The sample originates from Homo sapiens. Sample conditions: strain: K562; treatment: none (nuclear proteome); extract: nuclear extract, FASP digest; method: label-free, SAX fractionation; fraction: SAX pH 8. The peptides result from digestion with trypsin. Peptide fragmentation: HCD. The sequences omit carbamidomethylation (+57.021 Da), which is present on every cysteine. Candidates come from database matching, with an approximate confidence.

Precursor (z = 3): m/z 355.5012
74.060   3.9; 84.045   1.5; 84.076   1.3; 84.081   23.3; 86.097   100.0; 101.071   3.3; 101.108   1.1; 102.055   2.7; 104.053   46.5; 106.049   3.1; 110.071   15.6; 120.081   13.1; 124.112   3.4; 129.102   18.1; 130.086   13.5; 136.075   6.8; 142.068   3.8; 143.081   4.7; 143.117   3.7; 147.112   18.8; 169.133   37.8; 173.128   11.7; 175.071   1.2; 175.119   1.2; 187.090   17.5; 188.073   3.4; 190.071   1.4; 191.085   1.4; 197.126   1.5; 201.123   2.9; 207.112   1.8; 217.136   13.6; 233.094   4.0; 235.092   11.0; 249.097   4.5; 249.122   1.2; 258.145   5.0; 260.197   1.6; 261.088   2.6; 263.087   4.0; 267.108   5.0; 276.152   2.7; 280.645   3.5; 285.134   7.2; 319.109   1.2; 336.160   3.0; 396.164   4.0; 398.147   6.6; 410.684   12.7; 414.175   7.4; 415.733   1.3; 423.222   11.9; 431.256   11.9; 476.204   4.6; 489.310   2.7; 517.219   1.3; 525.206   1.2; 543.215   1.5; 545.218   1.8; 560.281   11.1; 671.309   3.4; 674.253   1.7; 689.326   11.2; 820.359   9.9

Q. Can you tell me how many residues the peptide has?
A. 8 residues in total.

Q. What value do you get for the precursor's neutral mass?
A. With 1.00728 as the proton mass, (m/z − 1.00728) × 3 = 1063.482 Da.

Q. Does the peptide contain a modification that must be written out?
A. None.

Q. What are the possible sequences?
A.
1. LMMEHFEK: high, 99%

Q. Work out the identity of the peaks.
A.
ion	m/z
y1^2+	74.06
imm E-H2O	84.05
imm K-NH3	84.08
imm L/I	86.10
imm K	101.11
imm E	102.06
imm M	104.05
imm H	110.07
imm F	120.08
y1-H2O	129.10
y1-NH3	130.09
y1	147.11
a2	217.14
int. ME-CO	233.09
int. MM-CO	235.09
int. EH-H2O	249.10
y2-H2O	258.15
int. ME	261.09
int. MM	263.09
int. EH	267.11
y2	276.15
y4^2+	280.65
int. HF	285.13
y5-H2O^2+	336.16
int. EHF-H2O	396.16
int. MEH	398.15
y6^2+	410.68
int. EHF	414.18
y3	423.22
y7^2+	476.20
int. EHFE	543.22
int. MEHF	545.22
y4	560.28
y5-H2O	671.31
y5	689.33
y6	820.36

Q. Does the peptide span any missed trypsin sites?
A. It has none.